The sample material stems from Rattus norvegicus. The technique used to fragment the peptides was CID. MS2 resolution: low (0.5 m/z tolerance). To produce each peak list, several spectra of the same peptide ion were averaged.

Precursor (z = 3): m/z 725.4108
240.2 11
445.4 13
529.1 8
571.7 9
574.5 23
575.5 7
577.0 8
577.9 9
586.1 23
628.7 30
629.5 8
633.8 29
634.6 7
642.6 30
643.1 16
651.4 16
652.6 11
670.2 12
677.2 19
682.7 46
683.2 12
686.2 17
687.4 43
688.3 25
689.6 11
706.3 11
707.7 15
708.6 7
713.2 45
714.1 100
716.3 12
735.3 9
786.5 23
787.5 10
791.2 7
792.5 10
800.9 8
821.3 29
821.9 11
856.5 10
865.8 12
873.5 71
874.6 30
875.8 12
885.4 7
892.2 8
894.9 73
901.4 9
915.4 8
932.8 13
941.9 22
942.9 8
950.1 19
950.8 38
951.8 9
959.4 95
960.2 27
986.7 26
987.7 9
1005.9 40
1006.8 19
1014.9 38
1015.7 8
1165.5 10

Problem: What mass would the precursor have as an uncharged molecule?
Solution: The calculation (m/z − 1.00728) × 3 returns 2173.211 Da.

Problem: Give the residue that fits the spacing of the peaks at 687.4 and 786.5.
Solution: gap=99.1; residue=valine (V); residue mass=99.1

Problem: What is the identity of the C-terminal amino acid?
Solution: K, that is, lysine.

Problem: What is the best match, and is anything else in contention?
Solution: EKEFGDRVNLLSVLEAVKK, probability 99%

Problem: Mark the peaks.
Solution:
* 240.2 = b2-H2O
* 445.4 = y4
* 651.4 = b11(2+)
* 682.7 = y18(3+)
* 687.4 = y6
* 706.3 = b6
* 735.3 = y13(2+) or b13-H2O(2+)
* 786.5 = y7
* 787.5 = y7 13C
* 800.9 = b14(2+)
* 821.3 = y15(2+)
* 856.5 = y8-NH3 or b15-H2O(2+)
* 865.8 = b15(2+)
* 873.5 = y8
* 874.6 = y8 13C
* 885.4 = y16-H2O(2+)
* 892.2 = b16-H2O(2+)
* 894.9 = y16(2+)
* 950.8 = b17(2+)
* 959.4 = y17(2+)
* 986.7 = y9
* 987.7 = y9 13C
* 1014.9 = b18(2+)